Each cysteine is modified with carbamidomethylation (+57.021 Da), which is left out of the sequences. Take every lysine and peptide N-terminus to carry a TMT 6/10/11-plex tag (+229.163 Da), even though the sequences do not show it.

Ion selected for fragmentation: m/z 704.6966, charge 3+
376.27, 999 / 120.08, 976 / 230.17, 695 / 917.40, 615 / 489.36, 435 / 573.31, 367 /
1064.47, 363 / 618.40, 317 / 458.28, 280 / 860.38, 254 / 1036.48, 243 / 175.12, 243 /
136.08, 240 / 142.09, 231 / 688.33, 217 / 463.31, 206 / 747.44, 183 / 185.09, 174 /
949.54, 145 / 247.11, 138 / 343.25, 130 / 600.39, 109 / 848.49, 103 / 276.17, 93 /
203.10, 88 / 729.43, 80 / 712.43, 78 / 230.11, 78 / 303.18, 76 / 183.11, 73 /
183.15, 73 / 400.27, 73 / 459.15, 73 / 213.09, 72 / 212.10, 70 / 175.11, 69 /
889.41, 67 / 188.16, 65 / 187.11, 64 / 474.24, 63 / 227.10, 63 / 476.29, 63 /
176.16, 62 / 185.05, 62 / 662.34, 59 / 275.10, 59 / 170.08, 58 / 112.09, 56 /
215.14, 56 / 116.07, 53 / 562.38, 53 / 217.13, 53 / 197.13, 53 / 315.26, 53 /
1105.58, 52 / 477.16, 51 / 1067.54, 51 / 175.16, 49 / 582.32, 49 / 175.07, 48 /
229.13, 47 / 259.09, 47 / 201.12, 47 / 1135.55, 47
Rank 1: IDN(+0.98)DGDGFVTTEELK
Assignment confidence: high
Mods: deamidation on N3 | Chemical formula: C86[13C]8H148N18[15N]2O34 | Precursor error: +0.2 ppm | Backbone bonds with an ion: 13 of 14 | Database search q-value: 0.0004 | Neutral mass: 2111.068 Da | Residues whose order the peaks leave open: G5-D6
Peaks accounted for: 376.27: y1 +K, 489.36: y2 +L, 618.40: y3 +E, 747.44: y4 +E, 848.49: y5 +T, 949.54: y6 +T, 343.25: b1 +I, 458.28: b2 +D, 573.31: b3 +N(+0.98), 688.33: b4 +D, 860.38: b6 +GD, 917.40: b7 +G, 1064.47: b8 +F, 600.39: y3-H2O, 729.43: y4-H2O, 315.26: a1, 889.41: a7, 1036.48: a8, 175.11: int TT-CO, 183.11: int VT-H2O, 185.09: int TT-H2O, 201.12: int VT, 203.10: int TT, 259.09: int EE, 120.08: imm F, 230.17: intact tag

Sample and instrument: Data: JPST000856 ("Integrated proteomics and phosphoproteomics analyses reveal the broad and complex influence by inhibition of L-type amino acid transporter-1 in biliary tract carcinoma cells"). The analysed material came from Homo sapiens. Experimental condition: strain: KKU-213; material: biliary tract cancer cells; extract: whole proteome. Proteolysis: trypsin. The peptides were measured on Q Exactive.